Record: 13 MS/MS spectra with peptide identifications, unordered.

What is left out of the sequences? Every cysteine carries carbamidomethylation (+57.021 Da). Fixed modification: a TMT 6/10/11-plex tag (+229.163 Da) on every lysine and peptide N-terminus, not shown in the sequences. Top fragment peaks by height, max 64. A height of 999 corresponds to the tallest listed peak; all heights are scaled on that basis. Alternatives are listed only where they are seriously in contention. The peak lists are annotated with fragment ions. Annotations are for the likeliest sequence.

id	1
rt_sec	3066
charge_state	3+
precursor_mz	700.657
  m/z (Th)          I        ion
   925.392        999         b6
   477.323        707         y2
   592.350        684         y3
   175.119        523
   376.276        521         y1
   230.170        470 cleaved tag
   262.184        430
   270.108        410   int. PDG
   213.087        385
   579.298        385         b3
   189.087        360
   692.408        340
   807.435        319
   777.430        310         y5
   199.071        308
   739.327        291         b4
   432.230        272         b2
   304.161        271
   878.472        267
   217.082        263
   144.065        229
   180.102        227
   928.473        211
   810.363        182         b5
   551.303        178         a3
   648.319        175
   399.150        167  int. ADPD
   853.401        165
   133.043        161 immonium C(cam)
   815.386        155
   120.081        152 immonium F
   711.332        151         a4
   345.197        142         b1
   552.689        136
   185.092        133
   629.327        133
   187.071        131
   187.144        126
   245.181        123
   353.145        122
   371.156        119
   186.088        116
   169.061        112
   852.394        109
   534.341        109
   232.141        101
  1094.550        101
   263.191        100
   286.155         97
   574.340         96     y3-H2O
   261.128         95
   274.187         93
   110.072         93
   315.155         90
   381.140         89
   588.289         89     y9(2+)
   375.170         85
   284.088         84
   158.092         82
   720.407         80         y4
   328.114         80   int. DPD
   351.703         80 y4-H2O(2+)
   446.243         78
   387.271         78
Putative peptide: DSFCADPDGEGQDTK (very high)

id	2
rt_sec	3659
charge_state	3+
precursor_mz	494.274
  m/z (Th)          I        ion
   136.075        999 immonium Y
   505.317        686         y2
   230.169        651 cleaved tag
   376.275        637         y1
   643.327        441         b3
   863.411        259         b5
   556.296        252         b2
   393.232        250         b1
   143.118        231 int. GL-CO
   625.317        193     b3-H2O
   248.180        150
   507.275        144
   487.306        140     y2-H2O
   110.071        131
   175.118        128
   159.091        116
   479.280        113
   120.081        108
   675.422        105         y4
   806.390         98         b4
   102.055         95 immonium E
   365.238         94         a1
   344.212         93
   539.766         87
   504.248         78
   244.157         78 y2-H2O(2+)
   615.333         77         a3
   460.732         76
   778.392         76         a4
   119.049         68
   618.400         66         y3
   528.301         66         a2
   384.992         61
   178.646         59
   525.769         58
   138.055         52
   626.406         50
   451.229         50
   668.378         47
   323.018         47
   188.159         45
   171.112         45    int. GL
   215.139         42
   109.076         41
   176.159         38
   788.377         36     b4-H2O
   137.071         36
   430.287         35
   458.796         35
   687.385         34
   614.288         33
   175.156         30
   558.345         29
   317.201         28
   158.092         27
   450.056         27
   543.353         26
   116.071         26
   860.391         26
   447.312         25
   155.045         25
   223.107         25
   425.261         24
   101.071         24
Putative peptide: YYSYGLEK (very high)

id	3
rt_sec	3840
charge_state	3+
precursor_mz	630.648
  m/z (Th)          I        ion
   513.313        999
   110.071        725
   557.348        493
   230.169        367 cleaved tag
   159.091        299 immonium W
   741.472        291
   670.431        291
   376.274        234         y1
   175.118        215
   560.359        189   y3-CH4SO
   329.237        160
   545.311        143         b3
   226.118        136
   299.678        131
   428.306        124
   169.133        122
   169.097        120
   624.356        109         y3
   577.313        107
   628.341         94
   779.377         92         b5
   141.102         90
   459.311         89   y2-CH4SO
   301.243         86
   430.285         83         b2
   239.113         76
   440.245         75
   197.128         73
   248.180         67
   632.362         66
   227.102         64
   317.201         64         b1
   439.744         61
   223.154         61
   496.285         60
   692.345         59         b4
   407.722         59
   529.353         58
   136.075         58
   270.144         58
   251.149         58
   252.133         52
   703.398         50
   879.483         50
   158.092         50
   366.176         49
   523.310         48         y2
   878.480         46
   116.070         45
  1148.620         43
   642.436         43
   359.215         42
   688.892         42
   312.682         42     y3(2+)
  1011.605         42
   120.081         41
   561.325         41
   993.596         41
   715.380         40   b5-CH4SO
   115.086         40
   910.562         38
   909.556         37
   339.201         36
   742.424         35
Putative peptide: SIDM(+15.99)SWDSVTM(+15.99)K (very high)

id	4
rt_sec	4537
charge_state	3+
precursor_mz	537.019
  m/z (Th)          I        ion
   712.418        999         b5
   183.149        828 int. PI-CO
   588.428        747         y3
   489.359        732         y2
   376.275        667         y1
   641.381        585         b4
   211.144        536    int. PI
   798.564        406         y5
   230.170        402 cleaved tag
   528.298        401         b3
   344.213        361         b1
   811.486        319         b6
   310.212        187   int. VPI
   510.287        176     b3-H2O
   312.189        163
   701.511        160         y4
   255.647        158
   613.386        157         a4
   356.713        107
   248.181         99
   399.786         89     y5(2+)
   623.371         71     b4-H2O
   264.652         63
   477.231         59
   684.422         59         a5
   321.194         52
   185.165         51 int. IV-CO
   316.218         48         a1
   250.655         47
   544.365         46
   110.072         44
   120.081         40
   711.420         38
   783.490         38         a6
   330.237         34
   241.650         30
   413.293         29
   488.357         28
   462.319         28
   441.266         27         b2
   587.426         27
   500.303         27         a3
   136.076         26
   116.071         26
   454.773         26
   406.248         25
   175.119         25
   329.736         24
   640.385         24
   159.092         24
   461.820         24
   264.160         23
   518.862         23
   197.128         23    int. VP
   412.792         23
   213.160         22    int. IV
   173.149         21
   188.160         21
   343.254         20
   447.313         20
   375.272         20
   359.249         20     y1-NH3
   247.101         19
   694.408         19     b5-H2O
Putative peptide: NPSIAVPIVLK (very high)

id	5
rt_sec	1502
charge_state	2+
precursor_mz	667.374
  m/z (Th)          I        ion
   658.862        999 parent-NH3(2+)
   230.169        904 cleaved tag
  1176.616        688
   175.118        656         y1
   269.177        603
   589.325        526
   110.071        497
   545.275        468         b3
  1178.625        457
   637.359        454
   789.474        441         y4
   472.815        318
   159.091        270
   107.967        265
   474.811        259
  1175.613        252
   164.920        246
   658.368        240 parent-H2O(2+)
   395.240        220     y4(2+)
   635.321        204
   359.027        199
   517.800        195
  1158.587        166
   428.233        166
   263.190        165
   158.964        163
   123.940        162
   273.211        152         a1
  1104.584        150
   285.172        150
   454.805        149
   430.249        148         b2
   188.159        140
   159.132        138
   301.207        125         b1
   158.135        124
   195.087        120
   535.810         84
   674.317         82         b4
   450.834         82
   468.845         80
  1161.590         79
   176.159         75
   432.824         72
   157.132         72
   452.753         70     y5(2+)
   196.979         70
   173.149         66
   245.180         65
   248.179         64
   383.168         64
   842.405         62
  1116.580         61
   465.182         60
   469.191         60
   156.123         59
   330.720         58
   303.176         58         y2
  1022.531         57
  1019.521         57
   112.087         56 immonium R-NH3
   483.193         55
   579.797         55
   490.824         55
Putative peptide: AEDEKQR (high)

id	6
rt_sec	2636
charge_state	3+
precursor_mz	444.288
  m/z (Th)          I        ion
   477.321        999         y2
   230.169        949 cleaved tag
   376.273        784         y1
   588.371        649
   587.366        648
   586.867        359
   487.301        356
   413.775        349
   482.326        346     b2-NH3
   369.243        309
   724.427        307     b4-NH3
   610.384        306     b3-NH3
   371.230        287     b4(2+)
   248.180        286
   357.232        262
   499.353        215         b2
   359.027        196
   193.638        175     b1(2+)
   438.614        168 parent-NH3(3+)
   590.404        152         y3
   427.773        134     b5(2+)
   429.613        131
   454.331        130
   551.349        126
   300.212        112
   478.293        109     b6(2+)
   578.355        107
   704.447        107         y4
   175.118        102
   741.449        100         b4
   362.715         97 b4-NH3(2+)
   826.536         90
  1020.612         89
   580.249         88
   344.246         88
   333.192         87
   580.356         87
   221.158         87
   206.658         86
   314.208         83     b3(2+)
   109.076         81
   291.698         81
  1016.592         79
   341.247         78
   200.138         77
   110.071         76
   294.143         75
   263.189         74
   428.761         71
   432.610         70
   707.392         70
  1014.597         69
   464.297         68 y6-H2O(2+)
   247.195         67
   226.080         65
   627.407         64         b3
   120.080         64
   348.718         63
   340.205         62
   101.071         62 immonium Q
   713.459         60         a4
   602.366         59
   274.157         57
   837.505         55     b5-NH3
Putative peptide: RLQNLTK (very high)

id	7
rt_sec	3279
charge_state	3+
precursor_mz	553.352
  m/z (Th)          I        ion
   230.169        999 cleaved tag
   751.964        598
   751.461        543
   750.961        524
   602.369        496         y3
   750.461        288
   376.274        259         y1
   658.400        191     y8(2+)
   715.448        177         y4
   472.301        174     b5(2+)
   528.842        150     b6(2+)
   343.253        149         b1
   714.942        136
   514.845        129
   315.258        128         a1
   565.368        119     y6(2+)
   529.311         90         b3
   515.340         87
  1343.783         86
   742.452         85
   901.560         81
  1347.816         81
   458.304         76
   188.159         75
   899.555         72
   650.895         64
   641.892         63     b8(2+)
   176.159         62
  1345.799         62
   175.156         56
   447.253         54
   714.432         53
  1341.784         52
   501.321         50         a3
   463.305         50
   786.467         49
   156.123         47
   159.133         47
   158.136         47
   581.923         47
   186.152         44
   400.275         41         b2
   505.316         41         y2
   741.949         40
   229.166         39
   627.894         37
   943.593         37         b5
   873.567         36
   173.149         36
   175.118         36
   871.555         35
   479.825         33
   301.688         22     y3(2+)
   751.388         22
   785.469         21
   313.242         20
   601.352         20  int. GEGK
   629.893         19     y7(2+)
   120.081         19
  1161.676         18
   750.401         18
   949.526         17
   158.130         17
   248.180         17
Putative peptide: LGEGKLPEK (very high)

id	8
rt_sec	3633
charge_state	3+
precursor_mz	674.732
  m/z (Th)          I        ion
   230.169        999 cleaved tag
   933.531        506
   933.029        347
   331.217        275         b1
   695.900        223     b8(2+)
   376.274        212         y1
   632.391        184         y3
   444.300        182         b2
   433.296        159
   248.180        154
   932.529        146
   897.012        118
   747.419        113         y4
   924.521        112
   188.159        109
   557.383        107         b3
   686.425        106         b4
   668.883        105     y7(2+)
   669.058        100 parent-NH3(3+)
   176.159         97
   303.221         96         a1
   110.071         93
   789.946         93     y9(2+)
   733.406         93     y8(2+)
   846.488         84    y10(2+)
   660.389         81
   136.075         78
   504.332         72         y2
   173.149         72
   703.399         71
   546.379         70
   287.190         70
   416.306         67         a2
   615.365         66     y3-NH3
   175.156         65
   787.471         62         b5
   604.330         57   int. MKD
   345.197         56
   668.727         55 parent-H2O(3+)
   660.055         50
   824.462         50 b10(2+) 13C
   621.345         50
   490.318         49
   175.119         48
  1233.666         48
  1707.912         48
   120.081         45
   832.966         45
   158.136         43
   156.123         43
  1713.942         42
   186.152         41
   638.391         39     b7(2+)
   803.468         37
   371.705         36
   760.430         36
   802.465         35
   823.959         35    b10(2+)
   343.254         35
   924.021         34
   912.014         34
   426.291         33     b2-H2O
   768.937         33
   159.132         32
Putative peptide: TIIETMKDQQK (very high)

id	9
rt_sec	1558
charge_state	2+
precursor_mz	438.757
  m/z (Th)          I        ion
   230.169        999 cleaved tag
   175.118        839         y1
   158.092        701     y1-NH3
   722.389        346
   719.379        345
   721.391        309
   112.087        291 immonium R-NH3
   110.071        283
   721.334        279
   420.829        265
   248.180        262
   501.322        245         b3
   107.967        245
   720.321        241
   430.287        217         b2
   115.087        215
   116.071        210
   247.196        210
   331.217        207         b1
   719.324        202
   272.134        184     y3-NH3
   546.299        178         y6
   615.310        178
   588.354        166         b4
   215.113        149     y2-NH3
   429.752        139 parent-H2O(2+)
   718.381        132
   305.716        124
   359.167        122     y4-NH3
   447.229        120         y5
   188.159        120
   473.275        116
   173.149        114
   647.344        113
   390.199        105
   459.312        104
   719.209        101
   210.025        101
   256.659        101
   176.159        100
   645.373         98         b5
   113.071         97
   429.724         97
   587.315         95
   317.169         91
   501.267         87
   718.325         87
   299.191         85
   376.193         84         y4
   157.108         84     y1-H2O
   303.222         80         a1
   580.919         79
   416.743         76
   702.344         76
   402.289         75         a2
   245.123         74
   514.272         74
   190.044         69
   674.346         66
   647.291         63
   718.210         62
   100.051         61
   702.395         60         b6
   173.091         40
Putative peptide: TVASGGR (very high)

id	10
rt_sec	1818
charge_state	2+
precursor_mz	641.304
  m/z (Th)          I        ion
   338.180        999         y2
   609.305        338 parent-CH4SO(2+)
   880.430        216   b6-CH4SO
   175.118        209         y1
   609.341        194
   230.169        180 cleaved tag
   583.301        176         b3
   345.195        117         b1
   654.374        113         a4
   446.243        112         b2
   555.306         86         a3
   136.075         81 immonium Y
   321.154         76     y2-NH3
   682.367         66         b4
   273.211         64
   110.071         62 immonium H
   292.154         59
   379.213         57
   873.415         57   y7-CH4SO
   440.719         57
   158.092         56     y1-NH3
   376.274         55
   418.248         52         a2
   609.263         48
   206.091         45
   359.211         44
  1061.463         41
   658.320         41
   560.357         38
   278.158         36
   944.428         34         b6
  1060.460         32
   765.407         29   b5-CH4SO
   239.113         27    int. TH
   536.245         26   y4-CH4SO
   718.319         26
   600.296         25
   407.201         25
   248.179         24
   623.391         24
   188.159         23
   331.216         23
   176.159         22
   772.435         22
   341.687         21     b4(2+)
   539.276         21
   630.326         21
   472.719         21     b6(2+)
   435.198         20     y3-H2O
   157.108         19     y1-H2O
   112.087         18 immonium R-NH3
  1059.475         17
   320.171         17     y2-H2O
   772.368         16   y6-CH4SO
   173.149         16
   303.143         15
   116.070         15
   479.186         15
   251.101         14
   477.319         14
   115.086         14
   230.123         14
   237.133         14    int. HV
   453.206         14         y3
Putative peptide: DTHVM(+15.99)DYR (very high)

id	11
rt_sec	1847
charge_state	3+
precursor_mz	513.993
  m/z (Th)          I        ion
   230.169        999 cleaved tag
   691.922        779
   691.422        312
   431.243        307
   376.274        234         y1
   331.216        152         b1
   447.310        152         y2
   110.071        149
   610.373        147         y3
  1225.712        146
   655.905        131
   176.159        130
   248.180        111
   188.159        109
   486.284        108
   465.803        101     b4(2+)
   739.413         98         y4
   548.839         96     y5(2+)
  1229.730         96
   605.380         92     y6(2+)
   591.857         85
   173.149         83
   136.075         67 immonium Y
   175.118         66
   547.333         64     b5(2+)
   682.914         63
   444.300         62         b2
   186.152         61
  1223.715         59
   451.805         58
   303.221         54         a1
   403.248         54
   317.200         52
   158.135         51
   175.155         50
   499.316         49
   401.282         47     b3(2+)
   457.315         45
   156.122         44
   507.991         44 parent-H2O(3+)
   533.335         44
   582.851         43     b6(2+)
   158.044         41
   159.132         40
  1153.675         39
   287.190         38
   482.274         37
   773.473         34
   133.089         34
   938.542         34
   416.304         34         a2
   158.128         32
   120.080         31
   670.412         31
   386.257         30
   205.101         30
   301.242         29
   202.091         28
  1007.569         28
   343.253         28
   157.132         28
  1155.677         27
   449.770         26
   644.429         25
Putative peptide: TIKEYAK (very high)

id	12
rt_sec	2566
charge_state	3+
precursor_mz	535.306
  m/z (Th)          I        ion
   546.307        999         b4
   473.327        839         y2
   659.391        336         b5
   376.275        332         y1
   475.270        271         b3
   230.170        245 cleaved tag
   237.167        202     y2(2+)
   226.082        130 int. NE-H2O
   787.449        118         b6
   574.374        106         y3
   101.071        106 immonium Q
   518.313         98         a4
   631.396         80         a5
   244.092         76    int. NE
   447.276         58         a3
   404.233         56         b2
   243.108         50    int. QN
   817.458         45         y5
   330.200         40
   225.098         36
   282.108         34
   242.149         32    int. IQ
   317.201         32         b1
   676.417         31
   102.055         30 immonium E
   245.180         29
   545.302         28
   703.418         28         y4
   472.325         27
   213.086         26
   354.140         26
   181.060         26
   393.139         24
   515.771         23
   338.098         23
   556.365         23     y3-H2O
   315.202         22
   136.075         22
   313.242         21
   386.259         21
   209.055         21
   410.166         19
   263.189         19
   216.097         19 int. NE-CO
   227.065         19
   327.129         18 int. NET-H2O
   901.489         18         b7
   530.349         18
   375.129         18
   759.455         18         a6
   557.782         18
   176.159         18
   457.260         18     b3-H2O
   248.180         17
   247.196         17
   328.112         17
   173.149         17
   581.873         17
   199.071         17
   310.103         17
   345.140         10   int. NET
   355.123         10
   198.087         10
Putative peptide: SSAAIQNETPK (very high)

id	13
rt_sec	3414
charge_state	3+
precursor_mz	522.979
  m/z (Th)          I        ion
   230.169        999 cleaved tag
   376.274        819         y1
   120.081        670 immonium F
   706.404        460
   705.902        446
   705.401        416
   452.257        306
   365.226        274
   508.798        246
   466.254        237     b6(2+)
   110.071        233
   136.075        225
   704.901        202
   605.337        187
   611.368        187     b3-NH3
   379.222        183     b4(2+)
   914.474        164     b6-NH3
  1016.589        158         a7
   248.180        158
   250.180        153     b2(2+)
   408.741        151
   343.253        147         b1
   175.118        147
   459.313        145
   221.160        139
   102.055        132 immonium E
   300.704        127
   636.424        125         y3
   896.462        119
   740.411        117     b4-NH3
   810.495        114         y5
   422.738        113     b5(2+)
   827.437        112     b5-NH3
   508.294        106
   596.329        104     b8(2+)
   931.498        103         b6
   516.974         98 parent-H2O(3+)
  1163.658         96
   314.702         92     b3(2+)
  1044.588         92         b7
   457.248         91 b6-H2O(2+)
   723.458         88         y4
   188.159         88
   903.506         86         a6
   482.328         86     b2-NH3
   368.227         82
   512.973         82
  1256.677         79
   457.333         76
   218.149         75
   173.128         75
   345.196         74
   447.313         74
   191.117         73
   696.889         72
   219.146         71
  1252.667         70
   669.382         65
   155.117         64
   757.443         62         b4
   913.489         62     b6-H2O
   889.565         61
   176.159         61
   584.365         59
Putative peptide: LREESSIFK (very high)

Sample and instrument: Derived from Mus musculus. The sample: material: CD4+ T cell blasts; extract: streptavidin affinity purification; mixed: p110δ-AviTag vs control pull-down, unstimulated vs TCR-stimulated. enzyme=trypsin. MS instrument: Q Exactive Plus | fragmentation: HCD.